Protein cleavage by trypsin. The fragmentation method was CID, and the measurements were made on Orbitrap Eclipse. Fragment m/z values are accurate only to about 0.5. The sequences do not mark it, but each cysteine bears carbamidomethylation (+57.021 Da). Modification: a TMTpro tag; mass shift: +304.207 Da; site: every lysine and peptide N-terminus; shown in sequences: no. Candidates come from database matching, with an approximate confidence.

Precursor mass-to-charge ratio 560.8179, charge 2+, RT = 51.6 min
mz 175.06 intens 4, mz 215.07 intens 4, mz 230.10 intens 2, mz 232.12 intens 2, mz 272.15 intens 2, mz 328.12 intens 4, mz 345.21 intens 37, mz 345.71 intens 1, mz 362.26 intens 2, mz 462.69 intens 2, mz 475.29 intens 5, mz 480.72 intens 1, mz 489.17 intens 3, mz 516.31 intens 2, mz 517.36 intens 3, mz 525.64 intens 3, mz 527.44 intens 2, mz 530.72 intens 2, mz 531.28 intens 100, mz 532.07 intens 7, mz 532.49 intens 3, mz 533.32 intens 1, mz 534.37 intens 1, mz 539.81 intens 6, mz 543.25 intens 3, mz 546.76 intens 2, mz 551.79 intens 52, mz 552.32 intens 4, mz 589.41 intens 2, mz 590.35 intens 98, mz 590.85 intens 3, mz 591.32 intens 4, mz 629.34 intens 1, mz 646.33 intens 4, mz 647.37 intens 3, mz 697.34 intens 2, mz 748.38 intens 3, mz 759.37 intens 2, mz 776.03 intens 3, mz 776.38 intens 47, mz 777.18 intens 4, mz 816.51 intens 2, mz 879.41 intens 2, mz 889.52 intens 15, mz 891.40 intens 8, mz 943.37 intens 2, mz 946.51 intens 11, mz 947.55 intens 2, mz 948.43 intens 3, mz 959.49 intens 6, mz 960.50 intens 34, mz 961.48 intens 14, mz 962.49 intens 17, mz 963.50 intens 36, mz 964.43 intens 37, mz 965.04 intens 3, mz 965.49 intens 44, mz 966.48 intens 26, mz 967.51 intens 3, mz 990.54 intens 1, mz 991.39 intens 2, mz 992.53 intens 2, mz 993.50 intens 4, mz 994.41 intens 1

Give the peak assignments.
y5 = 531.28 | b3 = 590.35 | prec-H2O(2+) = 551.79 | b5 = 776.38 | y3 = 345.21 | b6 = 889.52 | b7 = 946.51 | b2 = 475.29 | y1 = 175.06 | y2-NH3 = 215.07 | y6 = 646.33 | y3-NH3 = 328.12 | b4 = 647.37 | a5 = 748.38 | y2 = 232.12 | y7 = 759.37 | b1 = 362.26 | b7+i = 947.55

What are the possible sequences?
GLDGELGR
Conf.: firm, 99%
Other contenders: nothing close

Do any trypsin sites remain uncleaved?
No missed sites.